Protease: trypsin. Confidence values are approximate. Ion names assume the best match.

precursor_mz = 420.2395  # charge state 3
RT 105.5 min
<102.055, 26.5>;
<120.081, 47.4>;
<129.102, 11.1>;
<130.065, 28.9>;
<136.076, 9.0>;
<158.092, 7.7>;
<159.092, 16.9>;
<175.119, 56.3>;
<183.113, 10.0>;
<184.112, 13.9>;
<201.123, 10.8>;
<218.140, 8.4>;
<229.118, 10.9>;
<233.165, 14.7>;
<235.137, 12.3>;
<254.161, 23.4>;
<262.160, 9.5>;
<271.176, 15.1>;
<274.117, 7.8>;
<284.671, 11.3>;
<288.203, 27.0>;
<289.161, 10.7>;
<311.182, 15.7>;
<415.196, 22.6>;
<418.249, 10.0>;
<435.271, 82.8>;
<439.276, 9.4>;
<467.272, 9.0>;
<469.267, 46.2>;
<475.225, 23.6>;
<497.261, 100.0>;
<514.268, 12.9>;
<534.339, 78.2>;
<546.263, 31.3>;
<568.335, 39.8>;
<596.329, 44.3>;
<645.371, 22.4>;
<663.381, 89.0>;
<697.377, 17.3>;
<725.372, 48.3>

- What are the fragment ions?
  175.119 is y1+ | 288.203 is y2+ | 435.271 is y3+ | 218.140 is y3++ | 534.339 is y4+ | 663.381 is y5+ | 254.161 is b2+ | 311.182 is b3+ | 497.261 is b4+ | 596.329 is b5+ | 725.372 is b6+ | 158.092 is y1-NH3+ | 271.176 is y2-NH3+ | 418.249 is y3-NH3+ | 645.371 is y5-H2O+ | 469.267 is a4+ | 568.335 is a5+ | 697.377 is a6+ | 201.123 is internal-VE-CO | 229.118 is internal-VE | 415.196 is internal-WVE | 514.268 is internal-WVEV | 102.055 is immonium E | 120.081 is immonium F | 159.092 is immonium W

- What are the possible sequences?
  - RPGWVEVFIR - 99%

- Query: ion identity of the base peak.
  The ion at m/z 497.261 is b4+, corresponding to the first 4 residues (RPGW), charge 1+.

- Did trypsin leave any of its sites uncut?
  It has none.

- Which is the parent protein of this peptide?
  Mitochondrial antiviral-signaling protein (Mavs, Q8VCF0), residues 65 to 74.

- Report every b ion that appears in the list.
  b2, b3, b4, b5 and b6.